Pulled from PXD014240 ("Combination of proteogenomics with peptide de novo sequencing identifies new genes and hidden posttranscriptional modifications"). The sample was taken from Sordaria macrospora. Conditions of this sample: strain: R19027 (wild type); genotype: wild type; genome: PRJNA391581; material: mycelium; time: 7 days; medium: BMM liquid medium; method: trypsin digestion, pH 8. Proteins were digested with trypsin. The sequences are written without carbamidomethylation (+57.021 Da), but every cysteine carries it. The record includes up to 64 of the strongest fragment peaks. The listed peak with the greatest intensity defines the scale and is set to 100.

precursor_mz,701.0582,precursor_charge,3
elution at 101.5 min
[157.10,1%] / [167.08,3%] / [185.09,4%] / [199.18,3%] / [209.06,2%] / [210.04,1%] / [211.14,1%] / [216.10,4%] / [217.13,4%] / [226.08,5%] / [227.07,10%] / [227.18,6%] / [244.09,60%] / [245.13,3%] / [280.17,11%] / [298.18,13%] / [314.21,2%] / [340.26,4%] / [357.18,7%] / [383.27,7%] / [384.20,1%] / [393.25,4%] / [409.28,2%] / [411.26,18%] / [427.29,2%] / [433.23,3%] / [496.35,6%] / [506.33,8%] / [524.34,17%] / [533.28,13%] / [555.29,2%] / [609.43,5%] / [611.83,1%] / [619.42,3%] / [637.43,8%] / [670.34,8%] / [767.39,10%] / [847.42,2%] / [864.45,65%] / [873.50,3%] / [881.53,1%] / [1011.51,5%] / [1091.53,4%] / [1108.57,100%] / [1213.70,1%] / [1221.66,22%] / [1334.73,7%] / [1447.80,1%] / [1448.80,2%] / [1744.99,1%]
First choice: DQLPSLLLLPFPPHPFNR
Match probability: 99%
Also possible: n/a
Molecular formula: C101H153N25O24 | Calculated monoisotopic mass: 2100.1520 Da | Precursor mass error: +0.4 ppm | Matched intensity: 89% | Cleavages seen: 10 of 17 | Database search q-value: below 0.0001 | Stretches of unproven order: D1-Q2, P4-L7, P15-R18
Marked peaks: 533.28 = y4, 670.34 = y5, 767.39 = y6, 384.20 = y6^2, 864.45 = y7, 1011.51 = y8, 1108.57 = y9, 1221.66 = y10, 1334.73 = y11, 1744.99 = y15, 244.09 = b2, 357.18 = b3, 847.42 = y7-17, 1091.53 = y9-17, 226.08 = b2-18, 227.07 = b2-17, 216.10 = a2, 157.10 = internal PS-28, 167.08 = internal PS-18, 185.09 = internal PS, 199.18 = internal LL-28, 211.14 = internal LP, 217.13 = internal PF-28, 227.18 = internal LL, 245.13 = internal PF, 280.17 = internal LPS-18, 298.18 = internal LPS, 314.21 = internal SLL, 340.26 = internal LLL, 411.26 = internal LPSL, 427.29 = internal SLLL, 524.34 = internal PSLLL, 637.43 = internal PSLLLL